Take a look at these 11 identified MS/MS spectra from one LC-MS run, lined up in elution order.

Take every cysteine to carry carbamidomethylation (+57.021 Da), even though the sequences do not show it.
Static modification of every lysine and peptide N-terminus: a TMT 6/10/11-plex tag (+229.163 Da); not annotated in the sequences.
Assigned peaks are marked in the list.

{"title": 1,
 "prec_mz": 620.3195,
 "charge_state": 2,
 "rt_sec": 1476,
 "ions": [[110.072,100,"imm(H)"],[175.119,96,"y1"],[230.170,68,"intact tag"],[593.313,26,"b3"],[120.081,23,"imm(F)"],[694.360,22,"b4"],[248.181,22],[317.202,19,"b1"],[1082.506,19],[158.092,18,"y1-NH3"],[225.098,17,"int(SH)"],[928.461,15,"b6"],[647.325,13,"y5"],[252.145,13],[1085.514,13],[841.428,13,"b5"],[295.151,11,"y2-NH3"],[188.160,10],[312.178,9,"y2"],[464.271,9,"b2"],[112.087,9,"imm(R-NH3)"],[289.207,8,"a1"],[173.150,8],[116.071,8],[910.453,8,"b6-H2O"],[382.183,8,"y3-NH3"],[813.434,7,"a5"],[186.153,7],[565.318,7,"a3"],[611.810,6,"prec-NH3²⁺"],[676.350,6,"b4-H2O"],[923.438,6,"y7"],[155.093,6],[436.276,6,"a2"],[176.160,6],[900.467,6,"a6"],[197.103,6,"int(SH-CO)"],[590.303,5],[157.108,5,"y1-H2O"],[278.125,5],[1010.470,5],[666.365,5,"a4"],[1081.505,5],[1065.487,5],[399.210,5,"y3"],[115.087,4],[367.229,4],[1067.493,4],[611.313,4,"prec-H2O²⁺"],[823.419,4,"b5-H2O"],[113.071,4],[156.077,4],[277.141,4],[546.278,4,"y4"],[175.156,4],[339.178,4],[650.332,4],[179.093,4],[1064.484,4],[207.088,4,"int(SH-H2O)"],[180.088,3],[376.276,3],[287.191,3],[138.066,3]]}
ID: SFETFSHR
Reliability: 99%

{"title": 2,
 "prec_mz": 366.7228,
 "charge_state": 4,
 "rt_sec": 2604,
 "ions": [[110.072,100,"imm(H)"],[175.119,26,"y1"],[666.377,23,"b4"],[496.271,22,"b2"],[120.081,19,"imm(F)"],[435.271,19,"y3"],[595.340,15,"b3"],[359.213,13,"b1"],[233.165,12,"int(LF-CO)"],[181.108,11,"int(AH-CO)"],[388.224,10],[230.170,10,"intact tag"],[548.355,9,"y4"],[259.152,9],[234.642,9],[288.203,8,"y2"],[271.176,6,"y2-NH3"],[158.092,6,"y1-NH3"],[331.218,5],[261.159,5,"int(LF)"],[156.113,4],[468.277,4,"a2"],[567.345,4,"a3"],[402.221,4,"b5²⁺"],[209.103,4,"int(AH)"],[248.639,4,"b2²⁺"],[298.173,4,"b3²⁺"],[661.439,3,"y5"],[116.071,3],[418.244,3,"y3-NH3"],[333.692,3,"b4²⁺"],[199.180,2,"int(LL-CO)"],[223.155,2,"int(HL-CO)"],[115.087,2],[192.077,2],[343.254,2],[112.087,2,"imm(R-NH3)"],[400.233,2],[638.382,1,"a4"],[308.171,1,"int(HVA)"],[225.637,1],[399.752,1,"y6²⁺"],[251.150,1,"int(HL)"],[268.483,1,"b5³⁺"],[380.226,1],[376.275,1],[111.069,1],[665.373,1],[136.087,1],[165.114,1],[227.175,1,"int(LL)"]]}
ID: EHVAHLLFLR
Reliability: 99%

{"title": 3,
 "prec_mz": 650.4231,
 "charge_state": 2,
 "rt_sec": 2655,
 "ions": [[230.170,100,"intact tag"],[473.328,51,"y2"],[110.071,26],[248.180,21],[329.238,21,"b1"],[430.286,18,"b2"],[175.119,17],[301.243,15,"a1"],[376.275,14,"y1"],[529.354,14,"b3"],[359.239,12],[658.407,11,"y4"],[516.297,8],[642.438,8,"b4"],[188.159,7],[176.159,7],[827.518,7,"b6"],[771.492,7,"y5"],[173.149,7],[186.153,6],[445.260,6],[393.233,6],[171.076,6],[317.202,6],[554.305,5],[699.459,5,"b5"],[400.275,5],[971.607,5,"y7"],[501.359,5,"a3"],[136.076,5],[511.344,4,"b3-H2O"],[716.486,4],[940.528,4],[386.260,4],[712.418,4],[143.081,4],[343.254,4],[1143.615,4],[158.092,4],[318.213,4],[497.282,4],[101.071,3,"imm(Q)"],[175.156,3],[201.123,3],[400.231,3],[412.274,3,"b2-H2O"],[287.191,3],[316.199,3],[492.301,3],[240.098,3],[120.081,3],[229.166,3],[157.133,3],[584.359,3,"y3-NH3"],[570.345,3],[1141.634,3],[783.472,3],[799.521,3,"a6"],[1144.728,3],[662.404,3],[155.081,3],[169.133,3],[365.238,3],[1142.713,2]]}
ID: VTVLGQPK
Reliability: 99%

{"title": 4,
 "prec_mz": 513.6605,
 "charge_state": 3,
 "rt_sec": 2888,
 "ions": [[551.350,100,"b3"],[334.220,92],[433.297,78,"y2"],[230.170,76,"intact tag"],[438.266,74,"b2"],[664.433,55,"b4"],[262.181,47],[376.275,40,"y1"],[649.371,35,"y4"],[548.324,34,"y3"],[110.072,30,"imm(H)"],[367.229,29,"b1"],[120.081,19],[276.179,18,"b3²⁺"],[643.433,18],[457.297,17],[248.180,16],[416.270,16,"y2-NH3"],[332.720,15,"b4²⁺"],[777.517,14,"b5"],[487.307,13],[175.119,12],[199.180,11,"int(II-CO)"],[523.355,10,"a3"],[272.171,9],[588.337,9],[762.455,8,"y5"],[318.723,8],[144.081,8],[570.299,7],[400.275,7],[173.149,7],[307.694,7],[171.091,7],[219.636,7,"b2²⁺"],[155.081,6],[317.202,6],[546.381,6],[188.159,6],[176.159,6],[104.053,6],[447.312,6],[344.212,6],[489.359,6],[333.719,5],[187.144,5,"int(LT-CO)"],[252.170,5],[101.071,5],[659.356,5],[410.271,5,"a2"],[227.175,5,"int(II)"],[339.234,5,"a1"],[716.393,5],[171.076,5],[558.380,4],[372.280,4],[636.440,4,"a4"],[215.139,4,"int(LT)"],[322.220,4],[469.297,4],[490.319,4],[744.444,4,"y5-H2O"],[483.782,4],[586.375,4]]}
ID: HAIILLTDGK
Reliability: 99%

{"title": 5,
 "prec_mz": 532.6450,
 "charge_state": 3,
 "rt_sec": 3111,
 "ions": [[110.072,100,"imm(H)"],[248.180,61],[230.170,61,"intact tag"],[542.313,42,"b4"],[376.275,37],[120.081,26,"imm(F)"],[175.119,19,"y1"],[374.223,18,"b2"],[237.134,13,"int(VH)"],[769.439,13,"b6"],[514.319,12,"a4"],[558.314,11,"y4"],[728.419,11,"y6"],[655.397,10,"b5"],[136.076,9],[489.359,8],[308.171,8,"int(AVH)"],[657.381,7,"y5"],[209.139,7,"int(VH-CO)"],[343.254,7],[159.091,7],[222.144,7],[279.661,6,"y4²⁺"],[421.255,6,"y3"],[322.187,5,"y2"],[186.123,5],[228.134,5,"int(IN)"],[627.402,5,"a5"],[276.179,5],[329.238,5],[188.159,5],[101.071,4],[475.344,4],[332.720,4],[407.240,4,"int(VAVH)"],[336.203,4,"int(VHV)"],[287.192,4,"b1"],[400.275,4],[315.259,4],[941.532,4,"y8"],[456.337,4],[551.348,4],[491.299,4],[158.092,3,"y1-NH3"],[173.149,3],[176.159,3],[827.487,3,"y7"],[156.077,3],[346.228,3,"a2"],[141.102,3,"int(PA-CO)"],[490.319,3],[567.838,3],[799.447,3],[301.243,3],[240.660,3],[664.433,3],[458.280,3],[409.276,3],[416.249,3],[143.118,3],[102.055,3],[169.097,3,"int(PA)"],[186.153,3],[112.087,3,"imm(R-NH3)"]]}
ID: GSPAINVAVHVFR
Reliability: 99%

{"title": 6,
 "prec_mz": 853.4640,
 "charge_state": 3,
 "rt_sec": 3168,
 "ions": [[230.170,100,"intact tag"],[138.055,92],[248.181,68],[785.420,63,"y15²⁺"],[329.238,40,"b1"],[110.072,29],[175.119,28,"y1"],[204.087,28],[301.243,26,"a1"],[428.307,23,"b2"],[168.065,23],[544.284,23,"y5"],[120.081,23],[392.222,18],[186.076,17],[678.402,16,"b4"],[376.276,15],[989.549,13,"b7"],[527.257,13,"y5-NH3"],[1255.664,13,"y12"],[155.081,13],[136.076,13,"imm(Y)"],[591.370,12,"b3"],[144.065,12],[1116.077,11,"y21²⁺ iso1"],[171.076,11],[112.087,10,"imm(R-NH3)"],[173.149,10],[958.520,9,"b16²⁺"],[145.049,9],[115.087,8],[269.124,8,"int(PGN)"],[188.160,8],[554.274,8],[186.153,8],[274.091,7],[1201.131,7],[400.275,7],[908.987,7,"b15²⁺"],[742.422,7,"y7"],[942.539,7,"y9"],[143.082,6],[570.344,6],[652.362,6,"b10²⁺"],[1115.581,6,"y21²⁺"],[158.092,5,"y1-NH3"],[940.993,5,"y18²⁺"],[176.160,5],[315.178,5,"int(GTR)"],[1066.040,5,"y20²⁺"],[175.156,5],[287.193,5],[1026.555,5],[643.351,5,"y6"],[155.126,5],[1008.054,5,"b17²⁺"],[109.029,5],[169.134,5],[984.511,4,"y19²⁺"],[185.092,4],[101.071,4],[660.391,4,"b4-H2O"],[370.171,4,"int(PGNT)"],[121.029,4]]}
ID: VVYSPVDGTRPSESIVVPGNTR
Reliability: 99%

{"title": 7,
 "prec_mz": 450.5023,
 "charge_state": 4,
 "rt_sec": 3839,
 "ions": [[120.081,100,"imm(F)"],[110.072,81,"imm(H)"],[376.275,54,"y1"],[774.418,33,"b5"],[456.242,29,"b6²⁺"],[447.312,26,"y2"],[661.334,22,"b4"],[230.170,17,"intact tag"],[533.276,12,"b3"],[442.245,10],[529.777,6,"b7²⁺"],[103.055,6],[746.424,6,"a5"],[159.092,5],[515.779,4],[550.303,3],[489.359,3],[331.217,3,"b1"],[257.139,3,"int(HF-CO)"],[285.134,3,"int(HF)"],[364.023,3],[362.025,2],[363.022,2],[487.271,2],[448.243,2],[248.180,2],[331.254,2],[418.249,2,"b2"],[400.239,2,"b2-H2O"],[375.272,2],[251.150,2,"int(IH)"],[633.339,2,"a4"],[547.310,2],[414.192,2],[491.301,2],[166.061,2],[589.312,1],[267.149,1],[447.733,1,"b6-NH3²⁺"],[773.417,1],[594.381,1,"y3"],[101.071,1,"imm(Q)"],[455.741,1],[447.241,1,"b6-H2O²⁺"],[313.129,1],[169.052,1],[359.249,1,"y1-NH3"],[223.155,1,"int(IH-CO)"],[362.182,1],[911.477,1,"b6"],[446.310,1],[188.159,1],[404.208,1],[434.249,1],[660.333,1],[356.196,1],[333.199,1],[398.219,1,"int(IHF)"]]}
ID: TSDQIHFFFAK
Reliability: 99%

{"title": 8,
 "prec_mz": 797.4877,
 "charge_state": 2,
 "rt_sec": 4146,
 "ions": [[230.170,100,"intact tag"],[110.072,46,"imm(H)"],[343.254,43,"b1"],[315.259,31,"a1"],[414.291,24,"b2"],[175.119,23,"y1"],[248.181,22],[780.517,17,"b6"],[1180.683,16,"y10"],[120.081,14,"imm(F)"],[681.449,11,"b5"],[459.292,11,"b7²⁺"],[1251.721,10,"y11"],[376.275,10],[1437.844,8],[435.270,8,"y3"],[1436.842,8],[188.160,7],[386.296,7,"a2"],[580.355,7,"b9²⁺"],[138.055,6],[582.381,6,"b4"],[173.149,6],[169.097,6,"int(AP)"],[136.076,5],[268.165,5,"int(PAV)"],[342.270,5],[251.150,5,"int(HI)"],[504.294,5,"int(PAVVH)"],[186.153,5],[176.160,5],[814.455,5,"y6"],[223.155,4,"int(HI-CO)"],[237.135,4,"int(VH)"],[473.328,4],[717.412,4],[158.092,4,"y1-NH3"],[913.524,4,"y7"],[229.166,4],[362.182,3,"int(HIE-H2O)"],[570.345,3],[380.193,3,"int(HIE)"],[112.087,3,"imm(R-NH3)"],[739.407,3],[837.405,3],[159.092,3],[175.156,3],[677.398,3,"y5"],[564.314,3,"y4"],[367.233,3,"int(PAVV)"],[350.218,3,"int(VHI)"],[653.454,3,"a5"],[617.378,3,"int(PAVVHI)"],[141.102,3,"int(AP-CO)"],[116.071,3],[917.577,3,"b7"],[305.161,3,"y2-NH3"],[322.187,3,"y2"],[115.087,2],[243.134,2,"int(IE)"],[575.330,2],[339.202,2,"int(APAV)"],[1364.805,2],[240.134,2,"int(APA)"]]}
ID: IAPAVVHIELFR
Reliability: 99%

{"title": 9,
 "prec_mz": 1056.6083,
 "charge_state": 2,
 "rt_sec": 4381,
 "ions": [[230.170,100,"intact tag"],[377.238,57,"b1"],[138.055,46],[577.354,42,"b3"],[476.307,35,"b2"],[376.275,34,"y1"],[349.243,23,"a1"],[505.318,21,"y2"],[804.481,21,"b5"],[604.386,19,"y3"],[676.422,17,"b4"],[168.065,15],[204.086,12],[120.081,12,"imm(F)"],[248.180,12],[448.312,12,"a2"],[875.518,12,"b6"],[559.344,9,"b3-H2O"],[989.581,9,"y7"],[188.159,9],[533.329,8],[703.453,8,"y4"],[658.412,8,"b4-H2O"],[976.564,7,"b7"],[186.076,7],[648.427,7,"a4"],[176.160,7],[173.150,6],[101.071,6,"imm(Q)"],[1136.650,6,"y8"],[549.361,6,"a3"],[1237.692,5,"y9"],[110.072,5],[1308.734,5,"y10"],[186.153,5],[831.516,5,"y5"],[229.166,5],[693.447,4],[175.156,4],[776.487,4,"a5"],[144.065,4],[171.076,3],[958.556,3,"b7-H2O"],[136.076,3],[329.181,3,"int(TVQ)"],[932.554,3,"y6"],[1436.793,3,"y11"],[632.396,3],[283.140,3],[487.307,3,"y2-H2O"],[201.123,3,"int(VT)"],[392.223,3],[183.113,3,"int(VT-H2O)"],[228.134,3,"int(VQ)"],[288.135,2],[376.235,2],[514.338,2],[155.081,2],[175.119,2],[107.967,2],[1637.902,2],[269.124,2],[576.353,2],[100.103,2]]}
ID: FVTVQATFGTQVVEK
Reliability: 99%

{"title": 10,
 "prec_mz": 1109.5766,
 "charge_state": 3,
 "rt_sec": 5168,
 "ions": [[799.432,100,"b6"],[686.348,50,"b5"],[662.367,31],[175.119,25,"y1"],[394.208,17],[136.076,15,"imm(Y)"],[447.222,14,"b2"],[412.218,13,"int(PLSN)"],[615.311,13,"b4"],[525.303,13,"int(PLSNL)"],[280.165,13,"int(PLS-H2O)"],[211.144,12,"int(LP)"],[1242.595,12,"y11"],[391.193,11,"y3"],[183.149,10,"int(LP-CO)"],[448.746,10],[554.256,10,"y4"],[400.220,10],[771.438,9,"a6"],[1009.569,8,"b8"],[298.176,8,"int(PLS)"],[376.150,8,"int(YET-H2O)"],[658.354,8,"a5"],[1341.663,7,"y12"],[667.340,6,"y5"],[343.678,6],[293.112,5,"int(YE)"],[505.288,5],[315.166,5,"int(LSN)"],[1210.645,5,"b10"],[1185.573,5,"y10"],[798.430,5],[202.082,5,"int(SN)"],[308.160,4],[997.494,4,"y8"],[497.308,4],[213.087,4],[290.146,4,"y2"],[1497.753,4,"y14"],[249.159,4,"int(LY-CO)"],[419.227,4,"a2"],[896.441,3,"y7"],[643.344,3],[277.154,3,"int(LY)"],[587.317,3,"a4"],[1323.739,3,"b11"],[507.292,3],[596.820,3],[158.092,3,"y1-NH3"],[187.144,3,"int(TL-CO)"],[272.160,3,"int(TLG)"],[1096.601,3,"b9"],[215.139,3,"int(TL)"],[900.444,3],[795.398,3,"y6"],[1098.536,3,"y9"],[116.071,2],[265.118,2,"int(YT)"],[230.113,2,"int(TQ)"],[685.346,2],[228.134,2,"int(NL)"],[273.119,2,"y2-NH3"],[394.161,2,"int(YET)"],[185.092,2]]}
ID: GCPAALPLSNLYETLGVVGSTTTQLYTDR
Reliability: 99%

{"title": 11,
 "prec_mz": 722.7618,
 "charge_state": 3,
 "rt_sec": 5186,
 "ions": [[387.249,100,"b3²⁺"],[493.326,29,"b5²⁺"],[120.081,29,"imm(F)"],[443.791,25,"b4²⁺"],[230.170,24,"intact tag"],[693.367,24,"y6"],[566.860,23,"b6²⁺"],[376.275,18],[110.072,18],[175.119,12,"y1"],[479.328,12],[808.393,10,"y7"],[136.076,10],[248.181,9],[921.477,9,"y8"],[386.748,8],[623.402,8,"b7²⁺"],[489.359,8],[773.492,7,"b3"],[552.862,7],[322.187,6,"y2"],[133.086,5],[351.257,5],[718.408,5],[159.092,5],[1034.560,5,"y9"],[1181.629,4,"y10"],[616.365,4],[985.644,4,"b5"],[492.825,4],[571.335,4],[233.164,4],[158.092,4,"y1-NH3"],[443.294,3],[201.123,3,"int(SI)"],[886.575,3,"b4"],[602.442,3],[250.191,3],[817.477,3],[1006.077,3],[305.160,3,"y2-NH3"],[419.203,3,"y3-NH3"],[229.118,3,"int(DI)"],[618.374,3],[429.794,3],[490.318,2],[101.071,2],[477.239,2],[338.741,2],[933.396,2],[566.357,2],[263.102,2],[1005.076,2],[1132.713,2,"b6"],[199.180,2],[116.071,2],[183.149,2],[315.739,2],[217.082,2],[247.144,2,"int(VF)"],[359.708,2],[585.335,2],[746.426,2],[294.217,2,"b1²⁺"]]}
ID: KADIVFLLDGSINFR
Reliability: 99%

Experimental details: Sample source (organism): Homo sapiens. Recorded for this sample: run type: fraction series; material: corneal stroma tissue (surgical lenticule); clinical group: myopia; tmt channels: low myopia (3 pools) and high myopia (3 pools); fraction: fraction 14. The peptides result from digestion with trypsin. The mass spectrometer used was Q Exactive, with HCD as the fragmentation method.